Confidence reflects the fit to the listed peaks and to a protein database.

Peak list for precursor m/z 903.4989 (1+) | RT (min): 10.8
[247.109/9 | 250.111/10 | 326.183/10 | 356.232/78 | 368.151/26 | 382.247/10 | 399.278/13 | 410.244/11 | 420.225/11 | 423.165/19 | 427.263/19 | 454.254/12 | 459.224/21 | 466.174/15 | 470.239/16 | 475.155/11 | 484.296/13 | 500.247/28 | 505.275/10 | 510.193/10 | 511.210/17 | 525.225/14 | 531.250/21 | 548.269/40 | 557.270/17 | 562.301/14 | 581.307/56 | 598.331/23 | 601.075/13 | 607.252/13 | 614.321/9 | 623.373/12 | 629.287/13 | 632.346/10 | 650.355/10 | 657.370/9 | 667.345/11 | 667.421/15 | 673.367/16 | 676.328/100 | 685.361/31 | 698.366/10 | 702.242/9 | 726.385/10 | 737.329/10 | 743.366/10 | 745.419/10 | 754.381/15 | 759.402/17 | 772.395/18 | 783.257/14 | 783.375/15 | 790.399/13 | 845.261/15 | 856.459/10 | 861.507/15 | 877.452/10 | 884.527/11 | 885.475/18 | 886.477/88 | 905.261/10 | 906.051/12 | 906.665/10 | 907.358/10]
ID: KVQAGNSSL
Confidence: almost certain
Elemental formula: C37H66N12O14
Precursor error: +10.5 ppm
Observed mass: 902.492 Da
Order taken from the database: K1-V2
Labelled peaks: [(356.232, "b3"), (399.278, "a4"), (410.244, "b4-NH3"), (427.263, "b4"), (459.224, "y5-H2O"), (484.296, "b5"), (531.250, "y6-NH3"), (548.269, "y6"), (581.307, "b6-NH3"), (598.331, "b6"), (657.370, "a7"), (667.345, "b7-H2O"), (676.328, "y7"), (685.361, "b7"), (754.381, "b8-H2O"), (772.395, "b8"), (885.475, "prec-H2O"), (886.477, "prec-NH3")]

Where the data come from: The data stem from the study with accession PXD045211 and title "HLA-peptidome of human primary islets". The sample was prepared from Homo sapiens. The study asks how interferon-alpha changes the HLA class I peptide repertoire presented by pancreatic beta cells, relevant to type 1 diabetes. This dataset holds the validation arm: HLA-I-bound peptides eluted from untreated primary human islet preparations from two non-diabetic donors, each injected twice. Experimental condition: material: pancreatic islets; clinical group: non-diabetic donor; treatment: none (untreated); extract: HLA class I-bound peptides (W6/32 immunoprecipitation). Was there a digestion step? No, the peptides were measured without protease treatment. Instrument | timsTOF SCP.